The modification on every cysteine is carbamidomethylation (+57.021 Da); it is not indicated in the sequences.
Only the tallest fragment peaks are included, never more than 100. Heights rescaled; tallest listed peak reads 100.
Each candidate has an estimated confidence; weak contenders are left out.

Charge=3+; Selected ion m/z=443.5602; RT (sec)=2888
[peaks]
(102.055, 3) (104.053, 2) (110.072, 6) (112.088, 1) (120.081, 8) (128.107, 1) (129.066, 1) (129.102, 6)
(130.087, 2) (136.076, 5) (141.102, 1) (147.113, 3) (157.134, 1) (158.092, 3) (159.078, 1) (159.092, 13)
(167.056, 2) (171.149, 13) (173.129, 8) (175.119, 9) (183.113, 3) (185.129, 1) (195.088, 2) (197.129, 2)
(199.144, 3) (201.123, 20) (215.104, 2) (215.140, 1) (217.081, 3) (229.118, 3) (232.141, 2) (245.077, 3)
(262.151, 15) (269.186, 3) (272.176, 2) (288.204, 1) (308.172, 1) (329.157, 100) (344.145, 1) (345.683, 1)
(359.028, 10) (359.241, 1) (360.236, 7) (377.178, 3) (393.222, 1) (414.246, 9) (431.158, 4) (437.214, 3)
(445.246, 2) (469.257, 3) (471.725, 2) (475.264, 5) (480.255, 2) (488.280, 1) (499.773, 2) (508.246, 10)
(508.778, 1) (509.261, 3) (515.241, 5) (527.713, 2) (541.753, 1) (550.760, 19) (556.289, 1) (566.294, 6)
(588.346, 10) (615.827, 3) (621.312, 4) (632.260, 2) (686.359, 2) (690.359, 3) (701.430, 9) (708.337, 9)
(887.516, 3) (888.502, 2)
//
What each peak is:
175.12 → y_1
262.15 → y_2
377.18 → y_3
708.34 → y_6
195.09 → b_2
308.17 → b_3
437.21 → b_4
508.25 → b_5
158.09 → y_1-NH3
690.36 → b_7-H2O
345.68 → b_7-H2O++
480.26 → a_5
102.06 → immonium E
104.05 → immonium M
110.07 → immonium H
112.09 → immonium R-NH3
Sequence: HGLEAISIMDSR (firm, 99%)
Modifications: none | Error: +2.5 ppm | Matched intensity: 18% | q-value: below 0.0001 | From protein: Valine--tRNA ligase (VARS1, P26640) | Measured neutral mass: 1327.659 Da | Residues the ladder does not order: H1-G2, S7-M9
Further peaks fit a co-eluting peptide: VVDEWLLDKGR (3+), giving b_2 199.14, y_2 232.14, y_3 360.24, y_4 475.26, y_5 588.35, y_6 701.43, y_7 887.52

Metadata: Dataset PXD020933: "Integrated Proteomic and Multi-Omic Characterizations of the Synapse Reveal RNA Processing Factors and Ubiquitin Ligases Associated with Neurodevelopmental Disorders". The study covers Homo sapiens and Mus musculus. Sample details: strain: hiPSC-derived induced neurons; material: induced neurons; time: 3 weeks; extract: postsynaptic density fraction. Proteins were cut into peptides with trypsin. Spectra were recorded on Q Exactive using HCD fragmentation.